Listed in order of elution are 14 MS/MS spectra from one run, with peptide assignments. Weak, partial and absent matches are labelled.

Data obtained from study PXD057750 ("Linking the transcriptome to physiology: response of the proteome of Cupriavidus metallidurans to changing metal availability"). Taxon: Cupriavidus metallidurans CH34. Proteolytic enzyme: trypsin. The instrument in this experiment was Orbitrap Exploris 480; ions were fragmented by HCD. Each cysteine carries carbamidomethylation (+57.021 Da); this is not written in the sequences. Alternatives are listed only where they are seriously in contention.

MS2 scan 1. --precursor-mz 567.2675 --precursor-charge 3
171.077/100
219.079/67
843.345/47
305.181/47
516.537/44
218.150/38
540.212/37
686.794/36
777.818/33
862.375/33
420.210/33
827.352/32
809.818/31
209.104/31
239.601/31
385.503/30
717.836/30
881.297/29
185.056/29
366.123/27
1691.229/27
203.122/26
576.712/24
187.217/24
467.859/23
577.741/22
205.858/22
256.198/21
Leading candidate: unidentified

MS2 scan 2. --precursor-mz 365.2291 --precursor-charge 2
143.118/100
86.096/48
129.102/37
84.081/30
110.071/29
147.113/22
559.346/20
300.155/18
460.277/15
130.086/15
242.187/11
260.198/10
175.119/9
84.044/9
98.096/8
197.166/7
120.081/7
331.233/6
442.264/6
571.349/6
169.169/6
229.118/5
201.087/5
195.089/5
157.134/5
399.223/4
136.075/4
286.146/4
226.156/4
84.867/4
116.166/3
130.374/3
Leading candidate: not identified

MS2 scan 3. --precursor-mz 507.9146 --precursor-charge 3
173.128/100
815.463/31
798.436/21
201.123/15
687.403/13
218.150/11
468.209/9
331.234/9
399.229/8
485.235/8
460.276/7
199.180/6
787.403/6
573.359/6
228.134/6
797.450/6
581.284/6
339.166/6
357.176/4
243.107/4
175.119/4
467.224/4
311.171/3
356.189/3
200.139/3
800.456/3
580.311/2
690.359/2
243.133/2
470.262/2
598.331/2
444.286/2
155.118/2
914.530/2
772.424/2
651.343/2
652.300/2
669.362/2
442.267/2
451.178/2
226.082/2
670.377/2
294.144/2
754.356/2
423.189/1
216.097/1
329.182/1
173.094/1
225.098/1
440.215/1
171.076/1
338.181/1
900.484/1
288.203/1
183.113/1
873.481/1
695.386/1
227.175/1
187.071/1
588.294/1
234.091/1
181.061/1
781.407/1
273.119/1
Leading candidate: IIGDDGQELPHDGR
Reliability: 35%
Peak labels:
- 175.119: y1
- 199.180: a2
- 227.175: b2
- 339.166: y6-NH3^2+
- 399.229: b4
- 467.224: y8-H2O^2+
- 581.284: y5
- 588.294: b11^2+

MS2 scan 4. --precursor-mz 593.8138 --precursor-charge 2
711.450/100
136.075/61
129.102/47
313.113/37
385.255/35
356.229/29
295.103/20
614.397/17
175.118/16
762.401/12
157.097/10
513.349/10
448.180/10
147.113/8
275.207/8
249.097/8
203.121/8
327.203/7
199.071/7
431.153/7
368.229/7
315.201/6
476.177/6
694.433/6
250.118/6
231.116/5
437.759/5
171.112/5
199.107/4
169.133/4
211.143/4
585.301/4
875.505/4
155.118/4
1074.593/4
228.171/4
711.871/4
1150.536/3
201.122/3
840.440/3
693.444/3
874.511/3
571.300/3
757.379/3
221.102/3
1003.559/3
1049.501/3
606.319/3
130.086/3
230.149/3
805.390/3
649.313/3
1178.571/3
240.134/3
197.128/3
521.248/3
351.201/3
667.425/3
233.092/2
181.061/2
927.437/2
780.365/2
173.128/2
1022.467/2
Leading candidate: no confident match

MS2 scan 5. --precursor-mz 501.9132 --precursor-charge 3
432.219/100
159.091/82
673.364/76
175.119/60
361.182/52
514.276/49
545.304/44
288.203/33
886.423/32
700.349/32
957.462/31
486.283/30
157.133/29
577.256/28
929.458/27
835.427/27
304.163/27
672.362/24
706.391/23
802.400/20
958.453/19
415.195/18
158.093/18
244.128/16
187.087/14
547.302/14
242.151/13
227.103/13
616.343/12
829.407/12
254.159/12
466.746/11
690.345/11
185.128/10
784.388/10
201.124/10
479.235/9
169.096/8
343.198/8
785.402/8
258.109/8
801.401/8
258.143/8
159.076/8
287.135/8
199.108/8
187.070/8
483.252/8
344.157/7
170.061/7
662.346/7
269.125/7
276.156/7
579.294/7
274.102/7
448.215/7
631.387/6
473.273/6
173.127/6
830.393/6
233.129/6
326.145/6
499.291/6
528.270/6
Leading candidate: none found
Some peaks fit a peptide that may have been co-isolated: RPPYWEGALAGER/3 at m/z 501.26, with y1 175.119, b2 254.159, y2 304.163, y3 361.182, y4 432.219, b4 514.276, y5 545.304, y6 616.343, y7 673.364, y8 802.400, b7 886.423, b8 957.462

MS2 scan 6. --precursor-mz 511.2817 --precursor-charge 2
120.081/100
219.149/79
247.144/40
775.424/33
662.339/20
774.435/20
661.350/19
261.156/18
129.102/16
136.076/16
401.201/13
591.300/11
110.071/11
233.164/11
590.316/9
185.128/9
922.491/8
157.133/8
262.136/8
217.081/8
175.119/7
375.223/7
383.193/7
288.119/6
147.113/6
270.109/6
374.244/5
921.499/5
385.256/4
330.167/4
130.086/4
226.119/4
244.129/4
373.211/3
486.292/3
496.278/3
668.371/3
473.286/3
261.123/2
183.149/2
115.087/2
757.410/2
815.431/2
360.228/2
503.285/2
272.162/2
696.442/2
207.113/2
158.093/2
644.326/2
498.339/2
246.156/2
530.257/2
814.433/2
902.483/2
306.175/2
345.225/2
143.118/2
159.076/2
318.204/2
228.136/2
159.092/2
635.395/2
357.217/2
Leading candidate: none found

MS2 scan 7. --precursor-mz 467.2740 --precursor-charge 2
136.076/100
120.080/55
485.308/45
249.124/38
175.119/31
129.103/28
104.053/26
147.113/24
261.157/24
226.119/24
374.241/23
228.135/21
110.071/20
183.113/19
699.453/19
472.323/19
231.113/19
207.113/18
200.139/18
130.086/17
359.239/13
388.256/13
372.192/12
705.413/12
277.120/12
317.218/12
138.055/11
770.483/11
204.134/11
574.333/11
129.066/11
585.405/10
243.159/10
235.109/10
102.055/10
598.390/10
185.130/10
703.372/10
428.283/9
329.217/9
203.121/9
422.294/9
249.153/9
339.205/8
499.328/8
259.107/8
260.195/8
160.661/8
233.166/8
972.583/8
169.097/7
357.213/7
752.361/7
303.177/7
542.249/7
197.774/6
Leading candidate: no peptide assigned
Some peaks fit a peptide that may have been co-isolated: AGVMVTDGALPAGIK/3 at m/z 467.26, with b2 129.066, y1 147.113, b3 228.135, y2 260.195, y3 317.218, y4 388.256, y5 485.308, y6 598.390

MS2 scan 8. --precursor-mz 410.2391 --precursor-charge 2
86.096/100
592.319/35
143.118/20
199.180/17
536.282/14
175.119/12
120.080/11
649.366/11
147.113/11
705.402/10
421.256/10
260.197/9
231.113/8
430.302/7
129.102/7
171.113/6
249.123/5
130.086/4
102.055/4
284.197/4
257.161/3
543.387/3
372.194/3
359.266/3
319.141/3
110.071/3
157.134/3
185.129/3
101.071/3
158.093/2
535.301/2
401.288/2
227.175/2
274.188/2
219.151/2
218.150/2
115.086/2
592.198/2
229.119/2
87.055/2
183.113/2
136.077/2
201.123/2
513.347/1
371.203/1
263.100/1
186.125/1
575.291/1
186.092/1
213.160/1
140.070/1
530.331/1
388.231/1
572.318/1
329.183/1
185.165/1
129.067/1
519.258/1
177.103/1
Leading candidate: GLIDFVR
Reliability: 85%
Mods: none; Elemental formula: C38H62N10O10; Precursor error: -1.7 ppm; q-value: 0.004
Peak labels:
- 86.096: Imm-L/I
- 120.080: Imm-F
- 143.118: a2
- 158.093: y1-NH3
- 171.113: b2
- 175.119: y1
- 199.180: internal LI-CO
- 201.123: internal ID-CO
- 227.175: internal LI
- 229.119: internal ID
- 257.161: y2-NH3
- 263.100: internal DF
- 274.188: y2
- 284.197: b3
- 421.256: y3
- 519.258: y4-NH3
- 536.282: y4
- 649.366: y5

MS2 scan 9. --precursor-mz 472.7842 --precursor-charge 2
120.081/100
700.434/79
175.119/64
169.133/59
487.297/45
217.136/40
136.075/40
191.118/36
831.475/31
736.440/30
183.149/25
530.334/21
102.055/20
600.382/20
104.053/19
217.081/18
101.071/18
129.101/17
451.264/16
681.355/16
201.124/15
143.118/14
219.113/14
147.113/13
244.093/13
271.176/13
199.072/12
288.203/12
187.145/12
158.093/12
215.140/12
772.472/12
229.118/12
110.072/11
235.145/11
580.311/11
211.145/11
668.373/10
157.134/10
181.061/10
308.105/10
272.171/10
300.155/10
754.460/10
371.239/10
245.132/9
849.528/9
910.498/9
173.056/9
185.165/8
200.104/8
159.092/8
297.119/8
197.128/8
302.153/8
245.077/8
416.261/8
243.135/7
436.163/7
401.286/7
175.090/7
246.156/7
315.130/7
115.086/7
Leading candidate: LMGLIEIR
Reliability: 90%
Mods: none; Elemental formula: C42H77N11O11S; Precursor error: +1.5 ppm; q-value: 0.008
Peak labels:
- 102.055: Imm-E
- 104.053: Imm-M
- 158.093: y1-NH3
- 175.119: y1
- 217.136: a2
- 245.132: b2
- 271.176: y2-NH3
- 288.203: y2
- 302.153: b3
- 530.334: y4
- 700.434: y6
- 831.475: y7

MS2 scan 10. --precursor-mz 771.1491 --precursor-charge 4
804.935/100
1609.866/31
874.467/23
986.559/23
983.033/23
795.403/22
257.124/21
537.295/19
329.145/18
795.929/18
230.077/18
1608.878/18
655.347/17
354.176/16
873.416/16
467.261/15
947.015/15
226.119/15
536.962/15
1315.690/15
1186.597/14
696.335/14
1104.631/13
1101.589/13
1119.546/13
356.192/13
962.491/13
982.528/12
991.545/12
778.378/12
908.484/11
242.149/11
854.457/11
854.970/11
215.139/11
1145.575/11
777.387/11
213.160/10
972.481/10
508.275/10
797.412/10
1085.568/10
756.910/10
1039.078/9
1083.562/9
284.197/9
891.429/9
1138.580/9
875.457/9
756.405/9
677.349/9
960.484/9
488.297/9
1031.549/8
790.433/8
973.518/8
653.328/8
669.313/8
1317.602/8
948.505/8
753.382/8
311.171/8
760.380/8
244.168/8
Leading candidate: unassigned

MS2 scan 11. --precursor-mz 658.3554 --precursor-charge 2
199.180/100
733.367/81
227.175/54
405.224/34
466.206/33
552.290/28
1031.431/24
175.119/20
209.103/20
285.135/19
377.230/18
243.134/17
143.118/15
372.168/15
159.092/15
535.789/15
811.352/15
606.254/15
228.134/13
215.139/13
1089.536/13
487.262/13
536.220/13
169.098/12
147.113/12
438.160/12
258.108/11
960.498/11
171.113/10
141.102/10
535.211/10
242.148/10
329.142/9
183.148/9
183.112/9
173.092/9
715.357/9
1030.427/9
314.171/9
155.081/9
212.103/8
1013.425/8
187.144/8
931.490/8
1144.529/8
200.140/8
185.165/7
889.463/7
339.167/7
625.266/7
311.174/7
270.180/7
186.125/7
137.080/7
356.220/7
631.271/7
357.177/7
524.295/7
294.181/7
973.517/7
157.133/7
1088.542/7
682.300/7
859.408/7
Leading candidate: unknown

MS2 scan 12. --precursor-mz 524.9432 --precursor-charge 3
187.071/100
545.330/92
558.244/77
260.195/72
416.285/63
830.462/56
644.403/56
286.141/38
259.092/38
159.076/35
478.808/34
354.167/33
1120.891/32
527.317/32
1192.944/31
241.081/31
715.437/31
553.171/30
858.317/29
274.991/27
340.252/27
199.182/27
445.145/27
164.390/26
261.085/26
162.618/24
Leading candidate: no confident match

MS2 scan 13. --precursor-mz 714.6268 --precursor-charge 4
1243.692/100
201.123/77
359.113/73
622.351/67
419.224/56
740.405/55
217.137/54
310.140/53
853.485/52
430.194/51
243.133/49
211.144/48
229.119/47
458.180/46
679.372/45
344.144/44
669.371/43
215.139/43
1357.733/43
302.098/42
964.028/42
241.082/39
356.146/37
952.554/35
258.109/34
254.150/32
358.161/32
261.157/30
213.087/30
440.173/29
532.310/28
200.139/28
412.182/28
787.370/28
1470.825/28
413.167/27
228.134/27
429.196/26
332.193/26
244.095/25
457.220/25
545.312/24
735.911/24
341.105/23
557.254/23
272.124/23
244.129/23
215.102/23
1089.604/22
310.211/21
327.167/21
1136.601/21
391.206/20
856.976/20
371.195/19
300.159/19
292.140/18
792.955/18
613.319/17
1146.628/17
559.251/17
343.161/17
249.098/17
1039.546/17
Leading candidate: no peptide assigned

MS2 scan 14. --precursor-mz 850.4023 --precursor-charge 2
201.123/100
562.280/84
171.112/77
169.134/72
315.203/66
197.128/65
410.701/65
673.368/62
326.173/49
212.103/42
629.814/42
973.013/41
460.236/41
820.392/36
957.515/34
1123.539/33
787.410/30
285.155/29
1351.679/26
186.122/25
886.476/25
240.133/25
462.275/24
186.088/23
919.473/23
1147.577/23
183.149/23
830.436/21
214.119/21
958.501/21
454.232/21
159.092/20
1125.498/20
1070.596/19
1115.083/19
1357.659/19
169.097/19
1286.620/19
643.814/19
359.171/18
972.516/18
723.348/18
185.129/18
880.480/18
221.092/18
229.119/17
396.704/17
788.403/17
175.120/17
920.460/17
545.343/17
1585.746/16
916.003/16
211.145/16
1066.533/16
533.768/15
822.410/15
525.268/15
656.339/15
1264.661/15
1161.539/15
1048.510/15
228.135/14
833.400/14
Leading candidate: unknown